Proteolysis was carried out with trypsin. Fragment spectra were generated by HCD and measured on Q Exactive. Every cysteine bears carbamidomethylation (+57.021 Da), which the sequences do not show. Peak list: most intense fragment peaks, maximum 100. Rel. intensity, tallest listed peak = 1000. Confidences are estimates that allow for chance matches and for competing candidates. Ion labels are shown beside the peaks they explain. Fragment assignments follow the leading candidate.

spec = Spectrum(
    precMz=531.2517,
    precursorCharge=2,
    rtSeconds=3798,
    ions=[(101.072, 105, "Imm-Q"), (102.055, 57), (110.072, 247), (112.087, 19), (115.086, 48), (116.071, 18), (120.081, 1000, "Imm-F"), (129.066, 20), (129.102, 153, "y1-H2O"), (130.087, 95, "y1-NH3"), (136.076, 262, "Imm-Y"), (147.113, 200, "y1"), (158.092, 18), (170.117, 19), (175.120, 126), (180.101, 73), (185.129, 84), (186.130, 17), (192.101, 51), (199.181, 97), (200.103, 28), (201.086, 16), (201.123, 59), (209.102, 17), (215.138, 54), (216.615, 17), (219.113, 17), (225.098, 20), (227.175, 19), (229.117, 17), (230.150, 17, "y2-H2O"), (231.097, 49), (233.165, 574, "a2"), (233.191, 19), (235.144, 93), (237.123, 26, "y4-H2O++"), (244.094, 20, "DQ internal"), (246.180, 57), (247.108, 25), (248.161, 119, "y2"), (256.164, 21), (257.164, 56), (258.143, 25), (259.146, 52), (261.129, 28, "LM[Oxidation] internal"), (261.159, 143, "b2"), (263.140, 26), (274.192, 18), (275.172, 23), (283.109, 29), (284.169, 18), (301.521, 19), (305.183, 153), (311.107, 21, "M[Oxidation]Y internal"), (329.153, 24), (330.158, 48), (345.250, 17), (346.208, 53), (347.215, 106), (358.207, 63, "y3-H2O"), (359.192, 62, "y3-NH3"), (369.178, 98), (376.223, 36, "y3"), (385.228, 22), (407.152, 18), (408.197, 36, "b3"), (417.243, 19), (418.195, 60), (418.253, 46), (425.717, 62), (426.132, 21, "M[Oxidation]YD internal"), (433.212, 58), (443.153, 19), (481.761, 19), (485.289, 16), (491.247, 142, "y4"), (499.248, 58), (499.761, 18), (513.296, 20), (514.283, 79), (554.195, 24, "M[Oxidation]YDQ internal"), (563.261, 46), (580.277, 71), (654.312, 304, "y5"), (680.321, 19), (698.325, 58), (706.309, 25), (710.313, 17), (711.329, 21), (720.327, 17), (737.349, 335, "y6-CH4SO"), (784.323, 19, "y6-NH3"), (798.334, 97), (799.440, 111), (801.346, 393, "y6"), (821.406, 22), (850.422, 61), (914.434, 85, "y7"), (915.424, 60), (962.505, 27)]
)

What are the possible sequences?
#1 FLM[Oxidation]YDQTK | very high

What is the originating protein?
DNA polymerase delta interacting protein 2 (POLDIP2, A0A8V1AM26, Gallus gallus), residues 205 to 212 (other genes whose proteins hold it: 1).